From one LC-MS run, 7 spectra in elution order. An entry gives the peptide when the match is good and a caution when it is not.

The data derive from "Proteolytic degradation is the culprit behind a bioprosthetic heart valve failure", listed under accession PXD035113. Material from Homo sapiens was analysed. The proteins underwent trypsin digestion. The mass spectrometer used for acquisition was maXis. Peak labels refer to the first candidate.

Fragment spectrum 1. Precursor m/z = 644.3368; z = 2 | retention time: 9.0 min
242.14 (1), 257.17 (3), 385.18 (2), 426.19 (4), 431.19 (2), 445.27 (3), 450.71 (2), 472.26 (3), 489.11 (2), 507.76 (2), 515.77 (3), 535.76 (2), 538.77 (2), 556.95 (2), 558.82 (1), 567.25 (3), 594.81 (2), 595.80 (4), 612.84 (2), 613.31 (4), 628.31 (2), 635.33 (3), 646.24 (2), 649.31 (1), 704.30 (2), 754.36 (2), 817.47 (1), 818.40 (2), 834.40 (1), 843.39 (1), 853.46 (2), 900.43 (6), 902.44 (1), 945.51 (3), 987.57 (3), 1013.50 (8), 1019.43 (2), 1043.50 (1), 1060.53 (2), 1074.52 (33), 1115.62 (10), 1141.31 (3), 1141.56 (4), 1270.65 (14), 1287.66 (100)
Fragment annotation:
| m/z | ion |
|---|---|
| 445.27 | y4 |
| 450.71 | b9^2 |
| 613.31 | b6 |
| 635.33 | prec-H2O^2 |
| 843.39 | b8 |
| 900.43 | b9 |
| 1013.50 | b10 |
| 1115.62 | y10 |
| 1141.56 | b11 |
| 1287.66 | prec |
Ranking:
1. GN[+0.9840]LRGNTEGLQK: 85%
2. GNLRGN[+0.9840]TEGLQK: 10%
These differ only in where the modification sits.
Modifications: deamidation on N2; Formula: C52H90N18O20; Error: +0.9 ppm; Cleavages seen: 6 of 11

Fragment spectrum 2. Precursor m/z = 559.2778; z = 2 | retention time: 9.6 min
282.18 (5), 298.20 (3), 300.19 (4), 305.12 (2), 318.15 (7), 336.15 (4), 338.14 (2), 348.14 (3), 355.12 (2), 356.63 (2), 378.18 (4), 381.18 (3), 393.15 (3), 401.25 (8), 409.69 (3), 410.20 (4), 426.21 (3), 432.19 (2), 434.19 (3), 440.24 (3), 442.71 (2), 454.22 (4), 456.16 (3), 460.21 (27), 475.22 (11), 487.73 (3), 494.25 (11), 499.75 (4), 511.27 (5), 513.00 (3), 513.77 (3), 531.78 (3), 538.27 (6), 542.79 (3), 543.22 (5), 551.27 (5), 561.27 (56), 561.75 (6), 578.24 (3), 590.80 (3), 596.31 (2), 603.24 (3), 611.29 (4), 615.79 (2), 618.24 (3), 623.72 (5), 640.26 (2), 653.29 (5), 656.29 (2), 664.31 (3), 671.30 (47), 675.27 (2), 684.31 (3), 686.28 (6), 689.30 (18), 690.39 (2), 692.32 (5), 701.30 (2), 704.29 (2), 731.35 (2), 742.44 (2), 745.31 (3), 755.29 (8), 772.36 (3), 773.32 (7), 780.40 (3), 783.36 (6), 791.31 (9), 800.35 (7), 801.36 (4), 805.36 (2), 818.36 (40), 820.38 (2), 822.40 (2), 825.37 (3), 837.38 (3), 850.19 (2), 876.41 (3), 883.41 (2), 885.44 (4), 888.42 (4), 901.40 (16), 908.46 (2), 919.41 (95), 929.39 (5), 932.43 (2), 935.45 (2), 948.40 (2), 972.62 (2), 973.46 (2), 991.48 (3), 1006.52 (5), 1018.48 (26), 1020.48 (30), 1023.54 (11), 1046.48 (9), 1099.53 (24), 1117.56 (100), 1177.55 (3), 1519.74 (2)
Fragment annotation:
| m/z | ion |
|---|---|
| 282.18 | b3-H2O |
| 300.19 | b3 |
| 336.15 | y6^2 |
| 355.12 | internal-C[+57.0215]GH |
| 409.69 | y7^2 |
| 442.71 | b8^2 |
| 460.21 | y8^2 |
| 511.27 | y5 |
| 653.29 | y6-H2O |
| 664.31 | b6 |
| 671.30 | y6 |
| 783.36 | b7-H2O |
| 800.35 | y7-H2O |
| 801.36 | b7 |
| 818.36 | y7 |
| 901.40 | y8-H2O |
| 919.41 | y8 |
| 1018.48 | y9 |
| 1117.56 | prec |
Ranking:
1. VVTFC[+57.0215]GHT[-18.0106]SK: 65%
2. VVTFC[+57.0215]GHTS[-18.0106]K: 15%
These differ only in where the modification sits.

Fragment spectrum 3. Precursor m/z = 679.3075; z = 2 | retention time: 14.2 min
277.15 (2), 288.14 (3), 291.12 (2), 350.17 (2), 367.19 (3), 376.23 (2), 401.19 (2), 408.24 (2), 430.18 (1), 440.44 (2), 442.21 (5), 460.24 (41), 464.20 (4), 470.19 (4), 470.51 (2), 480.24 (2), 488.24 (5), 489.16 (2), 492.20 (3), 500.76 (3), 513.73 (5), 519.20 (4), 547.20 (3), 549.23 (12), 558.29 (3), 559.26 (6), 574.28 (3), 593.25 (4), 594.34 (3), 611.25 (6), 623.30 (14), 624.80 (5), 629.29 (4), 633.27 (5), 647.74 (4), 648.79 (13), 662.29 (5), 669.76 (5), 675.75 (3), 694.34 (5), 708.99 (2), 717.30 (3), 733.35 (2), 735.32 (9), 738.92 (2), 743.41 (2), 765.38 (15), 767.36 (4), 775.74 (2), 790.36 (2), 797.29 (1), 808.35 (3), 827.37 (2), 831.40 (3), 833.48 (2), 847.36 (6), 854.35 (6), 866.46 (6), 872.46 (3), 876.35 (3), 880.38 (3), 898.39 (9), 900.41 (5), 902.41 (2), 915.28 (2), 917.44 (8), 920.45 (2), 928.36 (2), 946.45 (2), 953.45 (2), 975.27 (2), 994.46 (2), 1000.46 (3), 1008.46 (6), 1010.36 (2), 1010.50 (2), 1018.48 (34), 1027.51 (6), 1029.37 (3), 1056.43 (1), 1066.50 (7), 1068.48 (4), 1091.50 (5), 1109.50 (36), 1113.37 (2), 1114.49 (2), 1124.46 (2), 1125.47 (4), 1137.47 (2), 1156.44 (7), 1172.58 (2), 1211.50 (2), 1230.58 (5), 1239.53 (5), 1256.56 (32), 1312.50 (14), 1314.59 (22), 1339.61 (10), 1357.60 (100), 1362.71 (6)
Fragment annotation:
| m/z | ion |
|---|---|
| 350.17 | b3 |
| 460.24 | y4 |
| 492.20 | b4-H2O |
| 623.30 | y5 |
| 694.34 | y6 |
| 717.30 | b7-H2O |
| 735.32 | b7 |
| 765.38 | y7 |
| 831.40 | y8-NH3 |
| 880.38 | b8-H2O |
| 898.39 | b8 |
| 1008.46 | y9 |
| 1091.50 | y10-H2O |
| 1109.50 | y10 |
| 1124.46 | b10 |
| 1211.50 | b11 |
| 1239.53 | y11-NH3 |
| 1256.56 | y11 |
Ranking:
1. TFTC[+57.0215]T[-18.0106]AAYPESK: 80%
2. TFT[-18.0106]C[+57.0215]TAAYPESK: 5%
These differ only in where the modification sits.

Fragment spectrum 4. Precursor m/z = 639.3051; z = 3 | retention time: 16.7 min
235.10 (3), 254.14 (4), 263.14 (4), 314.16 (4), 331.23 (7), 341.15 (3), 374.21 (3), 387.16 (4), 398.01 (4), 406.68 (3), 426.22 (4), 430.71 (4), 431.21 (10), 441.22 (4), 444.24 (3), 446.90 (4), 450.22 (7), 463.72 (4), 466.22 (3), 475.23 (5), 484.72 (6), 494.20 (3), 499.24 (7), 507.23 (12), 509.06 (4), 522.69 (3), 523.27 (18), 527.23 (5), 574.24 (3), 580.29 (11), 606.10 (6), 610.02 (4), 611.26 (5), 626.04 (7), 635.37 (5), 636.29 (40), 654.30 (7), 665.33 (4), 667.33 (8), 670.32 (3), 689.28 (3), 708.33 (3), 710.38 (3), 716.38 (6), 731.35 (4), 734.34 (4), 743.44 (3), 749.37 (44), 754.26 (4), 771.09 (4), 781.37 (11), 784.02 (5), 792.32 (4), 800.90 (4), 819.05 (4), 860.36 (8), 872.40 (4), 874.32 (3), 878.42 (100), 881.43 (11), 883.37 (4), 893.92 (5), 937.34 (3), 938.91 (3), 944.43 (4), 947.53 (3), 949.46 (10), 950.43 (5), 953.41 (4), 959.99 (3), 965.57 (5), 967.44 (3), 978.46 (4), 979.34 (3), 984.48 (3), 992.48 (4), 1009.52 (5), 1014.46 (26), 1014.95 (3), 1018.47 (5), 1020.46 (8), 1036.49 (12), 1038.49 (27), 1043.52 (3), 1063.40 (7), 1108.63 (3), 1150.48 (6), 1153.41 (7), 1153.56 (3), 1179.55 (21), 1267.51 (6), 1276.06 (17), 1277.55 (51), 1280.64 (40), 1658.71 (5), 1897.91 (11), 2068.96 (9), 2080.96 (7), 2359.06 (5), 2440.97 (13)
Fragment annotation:
| m/z | ion |
|---|---|
| 426.22 | y3 |
| 430.71 | y8-H2O^2 |
| 431.21 | y8-NH3^2 |
| 466.22 | y9-H2O^2 |
| 475.23 | y9^2 |
| 523.27 | y4 |
| 580.29 | y5 |
| 636.29 | b6 |
| 667.33 | y6 |
| 731.35 | b7-H2O |
| 749.37 | b7 |
| 781.37 | y7 |
| 878.42 | y8 |
| 881.43 | y17-NH3^2 |
| 949.46 | y9 |
| 967.44 | b9 |
| 1018.47 | y10-H2O |
| 1020.46 | b10-H2O |
| 1036.49 | y10 |
| 1038.49 | b10 |
| 1150.48 | y11-NH3 |
Ranking:
1. HT[-18.0106]ASAWLMSAPNSGPHNR: 45%
2. HTAS[-18.0106]AWLMSAPNSGPHNR: 35%
These differ only in where the modification sits.

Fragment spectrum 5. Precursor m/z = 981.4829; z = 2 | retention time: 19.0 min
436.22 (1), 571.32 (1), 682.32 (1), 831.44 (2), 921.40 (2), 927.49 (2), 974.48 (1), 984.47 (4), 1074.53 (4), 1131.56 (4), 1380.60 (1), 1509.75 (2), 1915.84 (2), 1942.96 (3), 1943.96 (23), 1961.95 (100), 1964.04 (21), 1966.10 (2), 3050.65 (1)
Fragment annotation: none made
Ranking: unassigned

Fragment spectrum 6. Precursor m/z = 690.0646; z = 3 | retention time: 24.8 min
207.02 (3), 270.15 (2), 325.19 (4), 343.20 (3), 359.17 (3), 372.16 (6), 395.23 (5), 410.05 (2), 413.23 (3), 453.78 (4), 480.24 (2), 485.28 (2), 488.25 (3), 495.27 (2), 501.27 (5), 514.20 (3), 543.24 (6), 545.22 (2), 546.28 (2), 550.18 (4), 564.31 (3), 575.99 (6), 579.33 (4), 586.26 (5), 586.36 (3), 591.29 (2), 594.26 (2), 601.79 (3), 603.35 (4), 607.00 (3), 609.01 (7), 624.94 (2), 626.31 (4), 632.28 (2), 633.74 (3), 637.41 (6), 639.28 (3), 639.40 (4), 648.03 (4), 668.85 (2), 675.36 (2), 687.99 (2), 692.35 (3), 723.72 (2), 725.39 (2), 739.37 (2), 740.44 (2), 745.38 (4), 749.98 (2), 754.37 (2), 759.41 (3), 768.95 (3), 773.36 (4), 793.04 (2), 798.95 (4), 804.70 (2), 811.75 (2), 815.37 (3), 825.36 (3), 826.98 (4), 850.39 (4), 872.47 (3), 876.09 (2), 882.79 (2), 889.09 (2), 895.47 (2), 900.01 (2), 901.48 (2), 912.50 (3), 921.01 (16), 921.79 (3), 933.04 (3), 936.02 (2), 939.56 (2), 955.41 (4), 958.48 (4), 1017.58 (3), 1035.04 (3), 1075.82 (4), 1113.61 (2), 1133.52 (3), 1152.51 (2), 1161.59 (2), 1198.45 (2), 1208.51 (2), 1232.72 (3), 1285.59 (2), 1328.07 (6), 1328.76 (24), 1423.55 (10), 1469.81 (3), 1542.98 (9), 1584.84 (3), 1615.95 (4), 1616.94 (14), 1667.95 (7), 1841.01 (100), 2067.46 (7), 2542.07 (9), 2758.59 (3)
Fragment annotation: none made
Ranking: unidentified

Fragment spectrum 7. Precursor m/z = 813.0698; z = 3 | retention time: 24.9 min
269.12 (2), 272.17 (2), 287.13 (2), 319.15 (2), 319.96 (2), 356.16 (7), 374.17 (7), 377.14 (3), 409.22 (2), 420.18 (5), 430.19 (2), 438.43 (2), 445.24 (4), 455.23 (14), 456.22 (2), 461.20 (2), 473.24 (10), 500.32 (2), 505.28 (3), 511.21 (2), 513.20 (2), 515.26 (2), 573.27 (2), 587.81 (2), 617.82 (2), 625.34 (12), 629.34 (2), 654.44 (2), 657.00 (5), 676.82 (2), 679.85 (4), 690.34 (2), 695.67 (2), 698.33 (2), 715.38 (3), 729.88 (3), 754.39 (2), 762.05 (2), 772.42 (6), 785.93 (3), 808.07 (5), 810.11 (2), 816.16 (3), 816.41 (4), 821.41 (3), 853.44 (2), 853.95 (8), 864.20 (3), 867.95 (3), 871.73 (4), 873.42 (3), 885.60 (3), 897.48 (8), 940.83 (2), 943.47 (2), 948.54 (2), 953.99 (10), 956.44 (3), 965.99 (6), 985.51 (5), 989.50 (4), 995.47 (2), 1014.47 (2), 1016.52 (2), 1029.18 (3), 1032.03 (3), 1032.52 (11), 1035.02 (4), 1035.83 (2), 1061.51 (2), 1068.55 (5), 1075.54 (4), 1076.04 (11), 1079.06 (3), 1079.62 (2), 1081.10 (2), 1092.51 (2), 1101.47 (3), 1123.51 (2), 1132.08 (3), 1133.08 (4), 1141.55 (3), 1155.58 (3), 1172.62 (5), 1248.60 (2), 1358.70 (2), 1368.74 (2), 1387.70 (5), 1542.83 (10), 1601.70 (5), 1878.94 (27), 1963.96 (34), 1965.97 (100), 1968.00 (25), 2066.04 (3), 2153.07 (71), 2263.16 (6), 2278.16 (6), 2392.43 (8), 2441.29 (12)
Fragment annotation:
| m/z | ion |
|---|---|
| 269.12 | b3-H2O |
| 272.17 | y2 |
| 287.13 | b3 |
| 356.16 | b4-H2O |
| 374.17 | b4 |
| 445.24 | a5 |
| 455.23 | b5-H2O |
| 473.24 | b5 |
| 505.28 | y9^2 |
| 625.34 | y6 |
| 679.85 | y11^2 |
| 1032.52 | y18^2 |
| 1076.04 | y19^2 |
| 1155.58 | y10-NH3 |
| 1172.62 | y10 |
| 1358.70 | y11 |
| 1878.94 | y16-NH3 |
Ranking:
1. ASQSVS[-18.0106]SSYLSWYQQKPGQAPR: 10%
2. ASQSVSS[-18.0106]SYLSWYQQKPGQAPR: 10%
3. ASQSVSSS[-18.0106]YLSWYQQKPGQAPR: 10%
4. ASQSVSSSYLS[-18.0106]WYQQKPGQAPR: 10%
These differ only in where the modification sits.